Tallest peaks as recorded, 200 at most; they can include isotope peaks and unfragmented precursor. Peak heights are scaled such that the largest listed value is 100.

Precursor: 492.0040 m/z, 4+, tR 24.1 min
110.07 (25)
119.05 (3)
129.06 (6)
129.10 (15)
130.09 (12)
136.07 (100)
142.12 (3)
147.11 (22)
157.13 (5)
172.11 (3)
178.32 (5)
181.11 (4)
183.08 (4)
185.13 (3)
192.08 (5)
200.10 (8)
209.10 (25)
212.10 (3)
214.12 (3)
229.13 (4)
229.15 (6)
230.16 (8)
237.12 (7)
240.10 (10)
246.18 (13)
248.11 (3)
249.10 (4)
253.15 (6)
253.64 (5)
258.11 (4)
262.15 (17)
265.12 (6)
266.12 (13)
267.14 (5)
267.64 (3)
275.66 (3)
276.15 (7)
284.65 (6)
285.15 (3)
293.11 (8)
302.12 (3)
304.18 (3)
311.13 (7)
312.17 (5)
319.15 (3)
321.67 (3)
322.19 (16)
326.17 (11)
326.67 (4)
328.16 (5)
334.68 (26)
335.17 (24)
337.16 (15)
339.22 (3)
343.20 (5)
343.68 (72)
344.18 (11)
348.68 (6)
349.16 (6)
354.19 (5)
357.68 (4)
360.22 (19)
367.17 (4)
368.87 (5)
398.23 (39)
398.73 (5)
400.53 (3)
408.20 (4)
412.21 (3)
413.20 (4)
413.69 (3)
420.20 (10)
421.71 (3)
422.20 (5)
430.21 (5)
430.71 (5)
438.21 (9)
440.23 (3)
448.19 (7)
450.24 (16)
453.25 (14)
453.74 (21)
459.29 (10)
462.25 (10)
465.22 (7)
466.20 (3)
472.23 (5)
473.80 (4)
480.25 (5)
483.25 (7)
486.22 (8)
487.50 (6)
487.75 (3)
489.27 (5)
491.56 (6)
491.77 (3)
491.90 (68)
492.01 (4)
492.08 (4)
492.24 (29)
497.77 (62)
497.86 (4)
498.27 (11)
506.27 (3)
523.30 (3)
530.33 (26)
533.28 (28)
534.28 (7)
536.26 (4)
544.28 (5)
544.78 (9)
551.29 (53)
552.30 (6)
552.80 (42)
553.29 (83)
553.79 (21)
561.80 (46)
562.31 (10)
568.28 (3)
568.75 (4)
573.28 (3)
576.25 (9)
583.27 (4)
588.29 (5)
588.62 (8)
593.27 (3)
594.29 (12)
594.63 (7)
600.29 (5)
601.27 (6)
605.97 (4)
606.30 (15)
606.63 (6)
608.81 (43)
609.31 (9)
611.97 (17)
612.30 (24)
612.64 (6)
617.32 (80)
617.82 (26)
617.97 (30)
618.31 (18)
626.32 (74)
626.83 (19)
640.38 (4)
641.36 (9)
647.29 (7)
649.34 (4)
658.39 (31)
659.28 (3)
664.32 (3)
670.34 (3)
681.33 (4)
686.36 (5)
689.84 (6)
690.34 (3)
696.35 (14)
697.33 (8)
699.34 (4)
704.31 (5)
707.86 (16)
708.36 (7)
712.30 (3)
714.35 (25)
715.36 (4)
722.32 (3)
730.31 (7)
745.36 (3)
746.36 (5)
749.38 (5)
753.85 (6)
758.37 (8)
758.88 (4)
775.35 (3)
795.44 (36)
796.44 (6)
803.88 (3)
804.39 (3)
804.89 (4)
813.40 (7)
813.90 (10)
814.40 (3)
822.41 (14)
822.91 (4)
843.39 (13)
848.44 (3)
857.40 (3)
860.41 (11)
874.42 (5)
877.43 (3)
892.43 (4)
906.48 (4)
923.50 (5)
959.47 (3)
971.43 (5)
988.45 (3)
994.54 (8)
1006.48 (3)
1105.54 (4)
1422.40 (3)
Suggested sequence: LAHQTYEQAQHQAVNVK
Assignment confidence: confident, 99%
Chemical formula: C85H133N27O27
Mass error: +0.2 ppm
Explained intensity: 62%
Bonds covered: 16 of 16
Order not fixed by the main ion series: none
Fragment assignments: 110.07 (immonium H), 129.10 (y1-H2O+), 130.09 (y1-NH3+), 136.07 (immonium Y), 147.11 (y1+), 157.13 (a2+), 172.11 (internal-QA-CO), 181.11 (internal-AH-CO), 185.13 (b2+), 200.10 (internal-QA), 209.10 (internal-AH), 214.12 (internal-VN), 229.15 (y2-NH3+), 237.12 (internal-TY-CO), 240.10 (internal-EQ-H2O), 246.18 (y2+), 258.11 (internal-EQ), 265.12 (internal-TY), 266.12 (internal-HQ), 267.14 (b5-H2O++), 267.64 (b5-NH3++), 276.15 (b5++), 293.11 (internal-YE), 304.18 (b3-H2O+), 322.19 (b3+), 328.16 (internal-QAQ), 337.16 (internal-AHQ), 343.20 (y3-NH3+), 348.68 (b6-H2O++), 349.16 (b6-NH3++), 357.68 (b6++), 360.22 (y3+), 367.17 (internal-HQT), 398.23 (y7++), 398.73 (y7++ M+1), 413.69 (b7-NH3++), 422.20 (b7++), 438.21 (internal-AHQT), 450.24 (b4+), 453.74 (y8-NH3++), 459.29 (y4+), 462.25 (y8++), 465.22 (internal-QAQH), 487.50 (precursor-H2O++++), 487.75 (precursor-NH3++++), 497.77 (y9++), 498.27 (y9++ M+1), 530.33 (y5+), 533.28 (b5-H2O+), 551.29 (b5+), 552.30 (b5+ M+1), 553.29 (y10-NH3++), 553.79 (y10-NH3++ M+1), 561.80 (y10++), 562.31 (y10++ M+1), 594.29 (y15+++), 594.63 (y15+++ M+1), 617.32 (y11-H2O++), 617.82 (y11-H2O++ M+1), 617.97 (y16+++), 618.31 (y16+++ M+1), 626.32 (y11++), 626.83 (y11++ M+1), 641.36 (y6-NH3+), 658.39 (y6+), 686.36 (a6+), 696.35 (b6-H2O+), 697.33 (b6-NH3+), 699.34 (y12-NH3++), 707.86 (y12++), 708.36 (y12++ M+1), 714.35 (b6+), 715.36 (b6+ M+1), 749.38 (y13-H2O++), 753.85 (b13++), 795.44 (y7+), 813.40 (y14-H2O++), 813.90 (y14-NH3++), 814.40 (y14-NH3++ M+1), 822.41 (y14++), 822.91 (y14++ M+1), 843.39 (b7+), 860.41 (b15++), 906.48 (y8-NH3+), 923.50 (y8+), 994.54 (y9+)

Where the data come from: The study's record names Yarrowia lipolytica and Rhodotorula toruloides. Sample conditions: strain: IFO0880; material: cells; method: label-free data-dependent acquisition, Orbitrap Fusion Lumos. Digestion: trypsin. Ions fragmented via HCD.